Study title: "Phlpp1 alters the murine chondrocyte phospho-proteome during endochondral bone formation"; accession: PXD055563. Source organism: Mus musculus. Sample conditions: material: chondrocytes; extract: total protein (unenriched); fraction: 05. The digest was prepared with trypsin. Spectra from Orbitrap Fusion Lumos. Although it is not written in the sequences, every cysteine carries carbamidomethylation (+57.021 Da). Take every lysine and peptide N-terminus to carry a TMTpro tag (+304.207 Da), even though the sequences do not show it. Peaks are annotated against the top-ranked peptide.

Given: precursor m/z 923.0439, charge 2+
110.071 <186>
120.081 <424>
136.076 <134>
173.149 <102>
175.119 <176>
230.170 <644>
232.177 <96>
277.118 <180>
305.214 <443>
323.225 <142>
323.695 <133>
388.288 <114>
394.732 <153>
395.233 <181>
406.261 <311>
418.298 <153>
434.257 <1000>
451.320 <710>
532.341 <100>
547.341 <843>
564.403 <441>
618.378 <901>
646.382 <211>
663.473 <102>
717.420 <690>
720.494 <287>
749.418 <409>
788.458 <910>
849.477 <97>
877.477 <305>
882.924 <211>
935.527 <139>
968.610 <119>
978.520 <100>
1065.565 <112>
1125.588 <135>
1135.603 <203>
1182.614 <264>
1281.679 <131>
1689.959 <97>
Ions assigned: 434.257 (b_1), 618.378 (b_3), 547.341 (b_2), 451.320 (y_1), 305.214 (intact tag), 564.403 (y_2), 120.081 (imm(F)), 749.418 (b_4), 406.261 (a_1), 877.477 (b_5), 720.494 (y_4), 1182.614 (b_8), 1125.588 (b_7), 1281.679 (b_9), 968.610 (y_6), 663.473 (y_3), 978.520 (b_6), 849.477 (a_5)
Peptide: ELAMQTFGVLK 0.99
Elemental formula: C72[13C]14H143N15[15N]4O22S | Monoisotopic mass: 1844.0727 Da | Matched intensity: 58% | Bond coverage: 10 of 10 | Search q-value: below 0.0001 | Species: Mus musculus | Observed mass: 1844.073 Da